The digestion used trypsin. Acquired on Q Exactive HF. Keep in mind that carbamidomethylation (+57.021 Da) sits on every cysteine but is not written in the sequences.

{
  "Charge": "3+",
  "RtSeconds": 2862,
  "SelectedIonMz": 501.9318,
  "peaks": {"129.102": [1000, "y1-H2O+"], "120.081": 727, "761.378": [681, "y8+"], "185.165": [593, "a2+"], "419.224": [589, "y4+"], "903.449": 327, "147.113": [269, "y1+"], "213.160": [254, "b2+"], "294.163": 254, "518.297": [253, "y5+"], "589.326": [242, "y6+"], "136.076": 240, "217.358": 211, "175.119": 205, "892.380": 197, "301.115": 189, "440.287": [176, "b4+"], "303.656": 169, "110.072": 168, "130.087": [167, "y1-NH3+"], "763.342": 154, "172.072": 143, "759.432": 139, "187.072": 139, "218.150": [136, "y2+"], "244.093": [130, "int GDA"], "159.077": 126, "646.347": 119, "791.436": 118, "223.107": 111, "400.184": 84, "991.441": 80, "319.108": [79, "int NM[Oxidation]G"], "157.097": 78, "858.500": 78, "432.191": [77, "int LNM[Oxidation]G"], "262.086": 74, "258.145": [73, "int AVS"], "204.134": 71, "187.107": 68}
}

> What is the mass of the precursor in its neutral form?
Computed: 1502.774 Da. Method: (m/z − 1.00728) × 3.

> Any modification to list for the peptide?
Yes, the peptide bears oxidation on M5.

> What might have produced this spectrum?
{"IVLNM[Oxidation]GVGDAVSNAK": "near certain"}

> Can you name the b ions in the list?
b2 and b4.